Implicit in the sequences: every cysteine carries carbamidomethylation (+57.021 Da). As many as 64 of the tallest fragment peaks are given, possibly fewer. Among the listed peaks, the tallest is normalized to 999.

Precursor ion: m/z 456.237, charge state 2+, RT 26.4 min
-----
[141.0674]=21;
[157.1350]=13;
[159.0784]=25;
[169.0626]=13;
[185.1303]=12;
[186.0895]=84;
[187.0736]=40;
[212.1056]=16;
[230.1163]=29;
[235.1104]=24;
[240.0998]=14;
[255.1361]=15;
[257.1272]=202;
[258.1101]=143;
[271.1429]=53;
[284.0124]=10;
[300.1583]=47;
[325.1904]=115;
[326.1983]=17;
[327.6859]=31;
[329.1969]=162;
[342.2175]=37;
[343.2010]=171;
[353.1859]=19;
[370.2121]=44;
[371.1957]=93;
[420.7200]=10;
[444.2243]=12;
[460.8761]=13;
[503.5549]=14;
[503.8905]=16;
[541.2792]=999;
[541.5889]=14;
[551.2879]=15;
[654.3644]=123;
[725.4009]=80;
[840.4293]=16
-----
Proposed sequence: AN(deam)AIPDGPR
ID confidence: high, 98%
Theoretical neutral mass: 910.4508 Da
Backbone bonds with an ion: 6 of 8
Measured neutral mass: 910.459 Da
Annotation: 157.14 = AI-28 internal, 159.08 = a2, 169.06 = b2-18, 185.13 = AI internal, 187.07 = b2, 230.12 = a3, 240.10 = b3-18, 258.11 = b3, 271.14 = y5^2, 300.16 = N(deam)AI internal, 327.69 = y6^2, 329.20 = y3, 343.20 = a4, 353.19 = b4-18, 371.20 = b4, 420.72 = y8^2, 444.22 = y4, 541.28 = y5, 654.36 = y6, 725.40 = y7, 840.43 = y8

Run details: Sample origin: Homo sapiens. Proteolysis: trypsin. Note that fragmentation was by HCD.